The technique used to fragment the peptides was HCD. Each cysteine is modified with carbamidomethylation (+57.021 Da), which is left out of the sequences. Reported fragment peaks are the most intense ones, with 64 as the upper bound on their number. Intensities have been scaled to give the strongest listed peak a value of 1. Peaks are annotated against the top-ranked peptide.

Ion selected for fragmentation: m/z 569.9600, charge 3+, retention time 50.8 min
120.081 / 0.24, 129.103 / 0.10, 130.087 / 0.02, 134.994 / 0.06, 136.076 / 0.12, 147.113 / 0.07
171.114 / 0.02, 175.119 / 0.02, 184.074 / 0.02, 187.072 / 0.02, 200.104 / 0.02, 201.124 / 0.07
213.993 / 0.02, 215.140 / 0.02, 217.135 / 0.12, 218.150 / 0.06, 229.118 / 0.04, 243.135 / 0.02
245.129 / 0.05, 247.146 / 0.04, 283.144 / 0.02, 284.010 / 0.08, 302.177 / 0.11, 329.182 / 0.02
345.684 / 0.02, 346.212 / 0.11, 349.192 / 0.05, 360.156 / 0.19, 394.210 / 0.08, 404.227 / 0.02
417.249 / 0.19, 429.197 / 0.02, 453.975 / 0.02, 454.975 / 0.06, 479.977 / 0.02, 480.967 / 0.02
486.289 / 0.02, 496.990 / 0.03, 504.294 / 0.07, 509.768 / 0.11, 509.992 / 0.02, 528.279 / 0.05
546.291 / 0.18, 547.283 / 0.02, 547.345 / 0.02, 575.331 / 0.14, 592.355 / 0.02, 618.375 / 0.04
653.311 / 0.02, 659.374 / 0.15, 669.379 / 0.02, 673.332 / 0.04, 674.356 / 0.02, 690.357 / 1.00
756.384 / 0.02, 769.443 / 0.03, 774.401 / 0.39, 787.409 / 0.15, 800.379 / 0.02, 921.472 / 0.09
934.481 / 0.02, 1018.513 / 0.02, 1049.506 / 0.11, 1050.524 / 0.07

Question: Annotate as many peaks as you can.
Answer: 147.11 y(1) +K, 218.15 y(2) +A, 346.21 y(3) +Q, 417.25 y(4) +A, 546.29 y(5) +E, 659.37 y(6) +L, 774.40 y(7) +D, 921.47 y(8) +F, 1018.51 y(9) +P, 509.77 y(9)^2, 504.29 b(4), 575.33 b(5) +A, 690.36 b(6) +D, 345.68 b(6)^2, 787.41 b(7) +P, 394.21 b(7)^2, 934.48 b(8) +F, 1049.51 b(9) +D, 129.10 y(1)-H2O, 130.09 y(1)-NH3, 201.12 y(2)-NH3, 329.18 y(3)-NH3, 528.28 y(5)-H2O, 756.38 y(7)-H2O, 486.29 b(4)-H2O, 673.33 b(6)-NH3, 187.07 int(AD), 200.10 int(AQ), 215.14 int(LE-CO), 217.14 int(PF-CO), 229.12 int(DL), 243.14 int(LE), 245.13 int(PF), 360.16 int(DPF), 429.20 int(DLEA), 120.08 imm F

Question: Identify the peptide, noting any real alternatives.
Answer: RLFSADPFDLEAQAK, 99%

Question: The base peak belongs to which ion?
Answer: The annotation at m/z 690.357 is b(6), which stands for the first 6 residues (RLFSAD), charge 1+.

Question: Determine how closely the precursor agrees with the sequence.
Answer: Expected m/z 569.9615; deviation -2.7 ppm.

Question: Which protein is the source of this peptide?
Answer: Protein DDI1 homolog 2 (DDI2, Q5TDH0), residues 191 to 205.